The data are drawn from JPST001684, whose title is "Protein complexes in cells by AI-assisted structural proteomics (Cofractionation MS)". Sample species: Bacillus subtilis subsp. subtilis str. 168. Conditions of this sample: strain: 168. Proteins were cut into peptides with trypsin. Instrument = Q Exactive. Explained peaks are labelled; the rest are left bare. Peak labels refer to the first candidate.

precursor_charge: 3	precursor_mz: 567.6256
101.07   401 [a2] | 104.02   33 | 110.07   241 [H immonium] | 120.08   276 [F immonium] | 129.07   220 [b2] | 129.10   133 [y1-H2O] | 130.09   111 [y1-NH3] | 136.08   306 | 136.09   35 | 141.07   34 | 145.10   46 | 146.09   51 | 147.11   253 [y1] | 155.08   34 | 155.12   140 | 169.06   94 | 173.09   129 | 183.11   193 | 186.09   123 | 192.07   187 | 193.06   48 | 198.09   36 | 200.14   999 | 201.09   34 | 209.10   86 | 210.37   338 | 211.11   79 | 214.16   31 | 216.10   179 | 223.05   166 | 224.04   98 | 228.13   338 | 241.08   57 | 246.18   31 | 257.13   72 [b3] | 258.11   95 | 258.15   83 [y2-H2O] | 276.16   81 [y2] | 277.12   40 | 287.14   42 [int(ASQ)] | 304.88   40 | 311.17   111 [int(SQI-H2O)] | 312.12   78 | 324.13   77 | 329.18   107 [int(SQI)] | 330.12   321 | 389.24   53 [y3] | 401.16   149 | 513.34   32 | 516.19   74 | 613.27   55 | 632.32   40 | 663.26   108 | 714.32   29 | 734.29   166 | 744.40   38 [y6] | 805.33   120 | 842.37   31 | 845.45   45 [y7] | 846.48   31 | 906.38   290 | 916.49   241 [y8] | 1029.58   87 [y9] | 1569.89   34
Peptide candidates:
- AGQEASQIATHFALEK, near certain, 99%
Calculated mass: 1699.8529 Da
Matched intensity: 31%
Bond coverage: 9 of 15
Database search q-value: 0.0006
Protein: Pyruvate dehydrogenase E1 component subunit alpha (pdhA, P21881)
Protein positions: 82-97
Precursor neutral mass: 1699.855 Da